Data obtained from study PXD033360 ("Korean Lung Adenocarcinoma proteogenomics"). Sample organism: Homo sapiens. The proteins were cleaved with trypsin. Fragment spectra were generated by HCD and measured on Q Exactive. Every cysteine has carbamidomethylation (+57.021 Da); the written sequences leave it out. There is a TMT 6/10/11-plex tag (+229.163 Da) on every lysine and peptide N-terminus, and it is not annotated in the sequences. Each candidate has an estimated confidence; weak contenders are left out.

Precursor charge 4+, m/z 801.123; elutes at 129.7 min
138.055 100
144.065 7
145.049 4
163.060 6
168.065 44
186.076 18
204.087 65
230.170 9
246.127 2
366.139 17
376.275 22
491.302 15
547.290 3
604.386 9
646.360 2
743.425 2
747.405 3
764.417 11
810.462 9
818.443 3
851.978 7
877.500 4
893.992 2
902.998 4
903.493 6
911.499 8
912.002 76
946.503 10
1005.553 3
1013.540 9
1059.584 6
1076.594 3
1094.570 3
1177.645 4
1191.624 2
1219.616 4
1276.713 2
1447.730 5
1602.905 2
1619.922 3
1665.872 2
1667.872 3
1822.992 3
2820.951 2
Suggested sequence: N(+1581.56)VTAQICIDK [highly likely]
Elemental formula: C124[13C]8H223N19[15N]2O66S
Share of listed intensity explained: 83%
Bonds covered: 9 of 9
Measured neutral mass: 3200.463 Da
Residues the ladder does not order: none
Fragment assignments:
mz,ion
138.055,HexNAc fragment
912.002,Y1 2+
204.087,HexNAc
168.065,HexNAc-2H2O
376.275,y1
186.076,HexNAc-H2O
366.139,HexHexNAc
491.302,y2
764.417,y4
1013.540,Y2 2+
604.386,y3
810.462,Y0 2+
230.170,tag ion
144.065,HexNAc fragment
877.500,y5
1177.645,y8
1076.594,y7
1822.992,Y1
1094.570,Y3 2+
1005.553,y6
1619.922,Y0
1276.713,y9
743.425,b5